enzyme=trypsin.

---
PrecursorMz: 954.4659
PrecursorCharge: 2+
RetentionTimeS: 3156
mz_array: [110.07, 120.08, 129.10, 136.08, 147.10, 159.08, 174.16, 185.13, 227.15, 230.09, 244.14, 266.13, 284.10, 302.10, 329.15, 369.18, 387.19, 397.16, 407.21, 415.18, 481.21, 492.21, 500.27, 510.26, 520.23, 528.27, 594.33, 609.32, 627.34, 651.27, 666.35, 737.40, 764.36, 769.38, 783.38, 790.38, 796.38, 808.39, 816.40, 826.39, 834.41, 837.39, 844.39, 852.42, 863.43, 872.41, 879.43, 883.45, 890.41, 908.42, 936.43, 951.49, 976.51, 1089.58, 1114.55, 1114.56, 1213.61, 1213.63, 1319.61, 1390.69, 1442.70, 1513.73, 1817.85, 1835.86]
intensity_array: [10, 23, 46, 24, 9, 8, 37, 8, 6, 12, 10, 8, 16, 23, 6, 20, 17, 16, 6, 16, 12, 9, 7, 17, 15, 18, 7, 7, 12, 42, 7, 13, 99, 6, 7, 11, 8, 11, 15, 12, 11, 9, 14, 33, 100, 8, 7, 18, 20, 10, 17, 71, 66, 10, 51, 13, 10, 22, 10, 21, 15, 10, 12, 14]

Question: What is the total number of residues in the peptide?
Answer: Residue count: 18.

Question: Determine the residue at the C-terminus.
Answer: Alanine, A.

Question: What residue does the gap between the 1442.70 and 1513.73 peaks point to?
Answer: Gap: 71.03 | Match: alanine (A) | Residue mass: 71.04

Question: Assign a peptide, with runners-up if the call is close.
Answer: HQLSSLADVYVNDAFGTA
Confidence: 0.90

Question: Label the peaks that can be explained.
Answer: b2 at 266.13, b6 at 666.35, b7 at 737.40, b8 at 852.42, b9 at 951.49, b10 at 1114.55, b11 at 1213.63, b13 at 1442.70, b14 at 1513.73, b8-18 at 834.41, int VND at 329.15, int SLAD at 387.19, int YVND at 492.21, H immonium at 110.07, F immonium at 120.08, Y immonium at 136.08

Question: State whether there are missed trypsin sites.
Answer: None.

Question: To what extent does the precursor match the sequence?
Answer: That is an error of +5.8 ppm, since the calculated m/z is 954.4603.

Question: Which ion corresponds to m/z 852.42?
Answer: You are looking at b8 at m/z 852.42, which corresponds to the first 8 residues (HQLSSLAD), charge 1+.

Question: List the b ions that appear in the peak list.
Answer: b2, b6, b7, b8, b9, b10, b11, b13 and b14.